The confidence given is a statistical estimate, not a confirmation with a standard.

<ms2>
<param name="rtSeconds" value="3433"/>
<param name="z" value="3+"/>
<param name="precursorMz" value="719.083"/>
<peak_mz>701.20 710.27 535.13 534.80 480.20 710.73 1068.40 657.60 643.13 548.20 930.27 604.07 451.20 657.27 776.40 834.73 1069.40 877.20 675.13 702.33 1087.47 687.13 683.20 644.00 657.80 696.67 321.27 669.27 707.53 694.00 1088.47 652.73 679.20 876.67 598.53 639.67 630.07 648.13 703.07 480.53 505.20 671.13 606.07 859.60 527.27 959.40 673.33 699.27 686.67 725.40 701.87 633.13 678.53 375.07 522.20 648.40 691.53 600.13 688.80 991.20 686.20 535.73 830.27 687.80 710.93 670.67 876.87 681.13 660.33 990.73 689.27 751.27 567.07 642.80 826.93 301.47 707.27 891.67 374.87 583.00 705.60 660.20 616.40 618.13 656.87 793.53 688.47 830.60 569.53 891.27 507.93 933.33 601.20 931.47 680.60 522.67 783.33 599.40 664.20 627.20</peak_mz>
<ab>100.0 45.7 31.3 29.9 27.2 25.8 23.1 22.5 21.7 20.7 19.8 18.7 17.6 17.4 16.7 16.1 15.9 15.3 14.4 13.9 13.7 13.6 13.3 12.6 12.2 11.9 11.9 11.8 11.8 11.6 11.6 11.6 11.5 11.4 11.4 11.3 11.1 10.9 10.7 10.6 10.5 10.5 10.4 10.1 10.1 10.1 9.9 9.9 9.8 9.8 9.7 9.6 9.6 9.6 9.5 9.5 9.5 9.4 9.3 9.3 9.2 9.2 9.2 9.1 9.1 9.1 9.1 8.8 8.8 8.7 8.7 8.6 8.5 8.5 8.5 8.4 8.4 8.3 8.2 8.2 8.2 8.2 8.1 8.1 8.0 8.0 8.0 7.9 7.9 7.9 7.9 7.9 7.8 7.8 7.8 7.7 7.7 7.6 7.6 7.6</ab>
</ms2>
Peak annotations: 375.07 -> y3, 1068.40 -> y8, 534.80 -> y8 2+, 505.20 -> b2, 701.20 -> b4, 830.27 -> b5, 959.40 -> b6, 1087.47 -> b7, 1069.40 -> y8 isotope, 1088.47 -> b7 isotope
Candidate: (tmtpro)-SLPVEEQPK(glut)QIIVTR (85%); or none of these (15%)
Molecular formula: C90[13C]7H164N22[15N]2O30
Intensity explained: 18%
Source protein: Pre-mRNA-processing-splicing factor 8 (PRPF8, Q6P2Q9)
Residues: 1851-1865
Precursor neutral mass: 2154.227 Da

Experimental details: Source species: Homo sapiens. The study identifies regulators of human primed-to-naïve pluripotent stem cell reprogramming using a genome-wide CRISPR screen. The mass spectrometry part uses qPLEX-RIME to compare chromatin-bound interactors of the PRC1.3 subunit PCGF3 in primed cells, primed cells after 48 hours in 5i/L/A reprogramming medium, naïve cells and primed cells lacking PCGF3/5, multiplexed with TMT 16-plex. Dual cross-linking (DSG, formaldehyde), feeder depletion, nuclear chromatin sonication, anti-PCGF3+5 immunoprecipitation, on-bead trypsin digestion, TMT 16-plex labelling (qPLEX-RIME), Orbitrap Fusion Lumos LC-MS/MS; processed in Proteome Discoverer. Recorded for this sample: material: pluripotent stem cell chromatin; extract: anti-PCGF3+5 chromatin immunoprecipitation (RIME). The protease here was trypsin. Acquired on Orbitrap Fusion Lumos with CID. Fragment tolerance: 0.5 m/z.